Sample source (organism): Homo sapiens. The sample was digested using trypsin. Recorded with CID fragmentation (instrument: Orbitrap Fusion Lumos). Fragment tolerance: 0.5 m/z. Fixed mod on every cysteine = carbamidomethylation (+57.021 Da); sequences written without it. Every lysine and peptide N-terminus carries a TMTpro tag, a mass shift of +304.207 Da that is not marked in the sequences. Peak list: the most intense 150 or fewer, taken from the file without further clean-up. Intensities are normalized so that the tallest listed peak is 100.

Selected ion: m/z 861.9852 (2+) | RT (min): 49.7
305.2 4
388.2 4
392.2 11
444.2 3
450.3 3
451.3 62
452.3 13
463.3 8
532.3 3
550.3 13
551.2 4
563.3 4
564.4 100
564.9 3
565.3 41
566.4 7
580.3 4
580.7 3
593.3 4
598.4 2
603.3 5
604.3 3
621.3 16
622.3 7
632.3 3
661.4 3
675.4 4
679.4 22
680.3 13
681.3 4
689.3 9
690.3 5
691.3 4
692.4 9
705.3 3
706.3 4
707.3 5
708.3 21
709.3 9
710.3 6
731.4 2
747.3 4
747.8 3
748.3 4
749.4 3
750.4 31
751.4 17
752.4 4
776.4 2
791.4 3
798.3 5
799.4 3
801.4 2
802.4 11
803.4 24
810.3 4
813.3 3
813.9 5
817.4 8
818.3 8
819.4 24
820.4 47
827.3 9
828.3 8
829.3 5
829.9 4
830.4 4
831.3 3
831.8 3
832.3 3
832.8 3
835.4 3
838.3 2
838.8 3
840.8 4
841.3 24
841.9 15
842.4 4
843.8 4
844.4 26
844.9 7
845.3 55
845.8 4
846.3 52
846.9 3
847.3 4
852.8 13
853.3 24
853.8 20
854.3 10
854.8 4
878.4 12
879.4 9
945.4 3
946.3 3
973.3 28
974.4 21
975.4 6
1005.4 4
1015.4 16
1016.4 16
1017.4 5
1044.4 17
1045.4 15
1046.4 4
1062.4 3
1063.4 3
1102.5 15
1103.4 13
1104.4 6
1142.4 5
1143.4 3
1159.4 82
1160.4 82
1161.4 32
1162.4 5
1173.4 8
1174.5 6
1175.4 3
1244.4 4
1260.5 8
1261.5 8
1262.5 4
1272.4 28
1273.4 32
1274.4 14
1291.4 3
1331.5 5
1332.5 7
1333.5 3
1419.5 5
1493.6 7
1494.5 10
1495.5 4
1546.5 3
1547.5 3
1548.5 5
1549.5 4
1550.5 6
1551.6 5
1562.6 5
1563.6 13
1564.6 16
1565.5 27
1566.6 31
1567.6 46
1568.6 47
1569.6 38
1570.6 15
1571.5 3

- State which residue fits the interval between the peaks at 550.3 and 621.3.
  The difference is 71.0, which corresponds to alanine (A), residue mass 71.0.

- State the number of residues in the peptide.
  Its length is 11 residues.

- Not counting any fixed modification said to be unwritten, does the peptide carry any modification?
  No modifications to list.

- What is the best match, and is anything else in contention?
  SASASHQADIK [99%]

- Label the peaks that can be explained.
  * 392.2 = b1
* 451.3 = y1
* 452.3 = y1 iso1
* 463.3 = b2
* 532.3 = b3-H2O
* 550.3 = b3
* 551.2 = b3 iso1
* 564.4 = y2
* 593.3 = a4
* 603.3 = b4-H2O
* 621.3 = b4
* 622.3 = b4 iso1
* 661.4 = y3-H2O
* 679.4 = y3
* 680.3 = y3 iso1
* 708.3 = b5
* 709.3 = b5 iso1
* 750.4 = y4
* 751.4 = y4 iso1
* 817.4 = a6
* 827.3 = b6-H2O
* 845.3 = b6
* 852.8 = p-H2O^2
* 878.4 = y5
* 973.3 = b7
* 974.4 = b7 iso1
* 1015.4 = y6
* 1044.4 = b8
* 1102.5 = y7
* 1103.4 = y7 iso1
* 1142.4 = b9-NH3
* 1143.4 = b9-NH3 iso1
* 1159.4 = b9

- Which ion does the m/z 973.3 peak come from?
  The peak at m/z 973.3 is assigned to b7, which represents the first 7 residues (SASASHQ), charge 1+.

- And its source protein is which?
  Delta(14)-sterol reductase LBR (LBR, Q14739), residues 97 to 107.

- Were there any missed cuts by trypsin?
  There are none.

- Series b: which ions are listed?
  b1, b2, b3, b4, b5, b6, b7, b8 and b9.